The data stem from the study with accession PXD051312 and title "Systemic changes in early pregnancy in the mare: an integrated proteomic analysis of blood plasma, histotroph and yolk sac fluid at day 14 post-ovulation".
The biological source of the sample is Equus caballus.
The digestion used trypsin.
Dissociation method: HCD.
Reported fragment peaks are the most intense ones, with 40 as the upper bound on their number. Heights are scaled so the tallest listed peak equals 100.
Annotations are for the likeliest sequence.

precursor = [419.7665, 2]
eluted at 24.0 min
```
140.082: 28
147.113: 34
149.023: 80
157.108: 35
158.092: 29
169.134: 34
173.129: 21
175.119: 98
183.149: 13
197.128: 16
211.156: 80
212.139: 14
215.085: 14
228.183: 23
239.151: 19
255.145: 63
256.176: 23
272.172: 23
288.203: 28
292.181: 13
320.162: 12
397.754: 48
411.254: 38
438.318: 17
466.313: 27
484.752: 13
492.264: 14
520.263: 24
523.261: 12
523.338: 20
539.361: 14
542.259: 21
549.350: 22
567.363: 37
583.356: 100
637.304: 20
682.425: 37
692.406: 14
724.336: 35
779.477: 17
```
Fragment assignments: 583.356 = y5, 175.119 = y1, 255.145 = y2-17, 411.254 = precursor-17^2+, 567.363 = b5, 682.425 = y6, 157.108 = y1-18, 169.134 = internal-VP-28, 158.092 = y1-17, 466.313 = b4, 256.176 = b2, 228.183 = a2, 272.172 = y2, 549.350 = b5-18, 239.151 = b2-17, 438.318 = a4, 197.128 = internal-VP, 292.181 = y5^2+
Leading candidate: RVPLTPR
ID confidence: 0.99
PTMs: none
Formula: C37H67N13O9
Monoisotopic mass: 837.5185 Da
Cleavages seen: 5 of 6
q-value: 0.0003
From protein: Polypeptide N-acetylgalactosaminyltransferase (GALNT7, A0A9L0TI41)
Organism: Equus caballus
Measured neutral mass: 837.518 Da
Residues the ladder does not order: P3-L4